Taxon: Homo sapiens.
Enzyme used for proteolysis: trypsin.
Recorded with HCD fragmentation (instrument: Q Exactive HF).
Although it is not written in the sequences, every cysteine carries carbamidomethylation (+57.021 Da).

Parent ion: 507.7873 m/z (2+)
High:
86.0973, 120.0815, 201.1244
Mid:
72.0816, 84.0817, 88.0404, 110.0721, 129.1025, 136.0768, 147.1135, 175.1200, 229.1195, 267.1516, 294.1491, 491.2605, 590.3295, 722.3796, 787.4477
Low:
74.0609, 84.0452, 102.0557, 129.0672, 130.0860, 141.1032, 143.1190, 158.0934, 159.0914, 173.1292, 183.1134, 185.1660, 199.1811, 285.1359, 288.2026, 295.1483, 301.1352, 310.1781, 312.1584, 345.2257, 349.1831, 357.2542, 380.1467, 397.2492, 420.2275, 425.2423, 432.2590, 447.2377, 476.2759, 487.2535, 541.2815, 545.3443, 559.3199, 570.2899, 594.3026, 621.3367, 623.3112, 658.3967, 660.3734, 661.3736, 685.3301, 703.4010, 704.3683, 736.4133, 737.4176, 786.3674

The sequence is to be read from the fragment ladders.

The precursor is at m/z 507.7873, its charge is 2+, and its neutral mass is 1013.560 Da.

y ladder as read from the C-terminus, with water plus a proton (19.018) as the base:
y1 175.1200: +156.1022 = R
y3 349.1831: +174.0631 = a mass that would fit S + S
y4 420.2275: +71.0444 = A
y5 491.2605: +71.0330 = A
y6 590.3295: +99.0690 = V
What is left from the last y ion to MH+: 424.24 = an unresolved gap

b-ion series, N-terminus onward, starting at 1.007 (a proton):
b(n) 312.1584: +311.1511 = an unresolved gap
b(n) 425.2423: +113.0839 = L/I

These steps get as far as [311.1511]LVAA[174.0631]R, leaving the gaps open. L is written for L/I.

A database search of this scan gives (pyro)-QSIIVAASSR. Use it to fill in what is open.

311.1511 = (pyro)-QSI (calculated 311.148)
174.0631 = SS (calculated 174.064)
Its calculated mass is 1013.551 Da, and the precursor gives 1013.560.

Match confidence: 99%
Explained peaks: 72.0816 = immonium V, 84.0452 = a(1), 86.0973 = immonium L/I, 158.0934 = y(1)-NH3, 175.1200 = y(1), 294.1491 = b(3)-H2O, 312.1584 = b(3), 349.1831 = y(3), 397.2492 = a(4), 420.2275 = y(4), 425.2423 = b(4), 491.2605 = y(5), 590.3295 = y(6)